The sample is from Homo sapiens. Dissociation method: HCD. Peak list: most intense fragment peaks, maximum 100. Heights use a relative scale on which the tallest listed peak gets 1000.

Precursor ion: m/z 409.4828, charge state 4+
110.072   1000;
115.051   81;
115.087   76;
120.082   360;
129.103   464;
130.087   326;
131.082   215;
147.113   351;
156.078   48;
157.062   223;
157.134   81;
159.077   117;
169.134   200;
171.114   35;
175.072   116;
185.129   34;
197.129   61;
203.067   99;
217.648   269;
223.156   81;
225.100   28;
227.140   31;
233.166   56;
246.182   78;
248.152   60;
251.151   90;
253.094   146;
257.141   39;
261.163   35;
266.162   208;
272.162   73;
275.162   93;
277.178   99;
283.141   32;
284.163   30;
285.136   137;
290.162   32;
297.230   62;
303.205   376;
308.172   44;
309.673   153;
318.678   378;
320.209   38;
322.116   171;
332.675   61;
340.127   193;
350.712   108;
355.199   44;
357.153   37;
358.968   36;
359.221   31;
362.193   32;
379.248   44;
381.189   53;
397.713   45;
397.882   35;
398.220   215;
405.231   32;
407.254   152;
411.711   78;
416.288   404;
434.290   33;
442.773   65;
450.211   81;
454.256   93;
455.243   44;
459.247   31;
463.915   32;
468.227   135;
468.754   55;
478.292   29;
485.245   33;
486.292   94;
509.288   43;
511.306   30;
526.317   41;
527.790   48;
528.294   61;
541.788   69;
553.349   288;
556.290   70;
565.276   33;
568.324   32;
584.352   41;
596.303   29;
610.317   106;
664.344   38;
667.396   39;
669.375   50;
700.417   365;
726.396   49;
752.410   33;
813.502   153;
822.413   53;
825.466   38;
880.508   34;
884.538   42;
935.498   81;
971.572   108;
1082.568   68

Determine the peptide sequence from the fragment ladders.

Precursor (4+) at m/z 409.4828: neutral mass 1633.902 Da.

Start at 19.018 (water plus a proton) and follow the y series from the C-terminus:
y1 147.113: +128.095 = K
y2 246.182: +99.069 = V
y3 303.205: +57.023 = G
y4 416.288: +113.083 = L/I
y5 553.349: +137.061 = H
y6 700.417: +147.068 = F
y7 813.502: +113.085 = L/I
y8 884.538: +71.036 = A
y9 971.572: +87.034 = S
Last y ion to MH+: 663.34 = a gap (residues unknown)

b ladder, read from the N-terminal end, beginning with a proton (1.007):
b2 203.067: +202.060 = a gap consistent with A + M, or D + S
b3 340.127: +137.060 = H
b4 468.227: +128.100 = K
b5 565.276: +97.049 = P
b6 664.344: +99.068 = V
b8 822.413: +158.069 = a gap consistent with A + S, or G + T
b9 935.498: +113.085 = L/I
b10 1082.568: +147.070 = F

The steps fix {202.060}HKPVSALFHLGVK, where a mass stands for residues that they leave open. Each L may be isoleucine.

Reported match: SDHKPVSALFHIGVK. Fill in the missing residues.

202.060 Da is SD, whose residues add up to 202.059.
The whole peptide comes to 1633.894 Da, against 1633.902 measured.

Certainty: 99%
Matched peaks: imm H 110.072, y1-H2O 129.103, y4 416.288, y3 303.205, y6 700.417, imm F 120.082, y1 147.113, y1-NH3 130.087, y5 553.349, int. LFH 398.220, int. SA-CO 131.082, int. HK 266.162, int. PV-CO 169.134, b3 340.127, b3-H2O 322.116, y7 813.502, y7++ 407.254, int. DH 253.094, int. FH 285.136, b4 468.227, int. SA 159.077, a2 175.072, y6++ 350.712, y9 971.572, b11++ 610.317, y5++ 277.178, b2 203.067, y9++ 486.292, int. HI 251.151, int. HI-CO 223.156, b4-H2O 450.211, b9 935.498, int. AL-CO 157.134, b8++ 411.711, y2 246.182, int. SAL 272.162, b10++ 541.788, b10 1082.568, y8++ 442.773, b6++ 332.675, int. PV 197.129, int. LF-CO 233.166, int. DHK 381.189, b8 822.413, int. HIG 308.172, int. FHIG 455.243, int. PVSA 355.199, y8 884.538, y11++ 584.352, int. FH-CO 257.141, b6 664.344, y13++++ 358.968, int. IG 171.114, int. LF 261.163, int. AL 185.129, b5 565.276, b13+++ 463.915, b5++ 283.141, b9-H2O++ 459.247, y13++++ 13C 359.221, int. LFHI 511.306, int. PVS 284.163, y13+++ 478.292, int. DH-CO 225.100